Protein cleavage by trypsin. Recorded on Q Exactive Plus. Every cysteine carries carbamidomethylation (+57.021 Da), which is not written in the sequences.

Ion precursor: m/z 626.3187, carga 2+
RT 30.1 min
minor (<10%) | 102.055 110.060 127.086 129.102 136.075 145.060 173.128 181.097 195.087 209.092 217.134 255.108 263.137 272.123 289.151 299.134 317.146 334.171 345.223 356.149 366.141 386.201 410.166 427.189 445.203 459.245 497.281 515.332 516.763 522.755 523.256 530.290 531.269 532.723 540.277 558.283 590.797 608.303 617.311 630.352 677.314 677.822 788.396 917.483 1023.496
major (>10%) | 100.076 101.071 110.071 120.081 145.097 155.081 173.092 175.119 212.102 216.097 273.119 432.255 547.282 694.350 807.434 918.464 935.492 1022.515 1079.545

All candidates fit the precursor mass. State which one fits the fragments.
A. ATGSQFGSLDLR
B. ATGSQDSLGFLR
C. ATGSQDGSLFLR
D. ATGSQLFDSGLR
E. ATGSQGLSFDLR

D

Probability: 99%
Fragment ions: 101.07: Q immonium | 120.08: F immonium | 145.06: GS internal | 145.10: a_2 | 155.08: b_2-H2O | 173.09: b_2 | 175.12: y_1 | 212.10: b_3-H2O | 216.10: SQ internal | 255.11: GSQ-H2O internal | 273.12: GSQ internal | 289.15: a_4 | 299.13: b_4-H2O | 317.15: b_4 | 345.22: y_3 | 386.20: GSQL internal | 427.19: b_5-H2O | 432.26: y_4 | 445.20: b_5 | 459.25: y_8-H2O²⁺ | 530.29: a_6 | 531.27: y_10-H2O²⁺ | 540.28: y_10²⁺ | 547.28: y_5 | 558.28: b_6 | 590.80: y_11²⁺ | 617.31: precursor-H2O²⁺ | 694.35: y_6 | 807.43: y_7 | 917.48: y_8-H2O | 918.46: y_8-NH3 | 935.49: y_8 | 1022.52: y_9 | 1079.55: y_10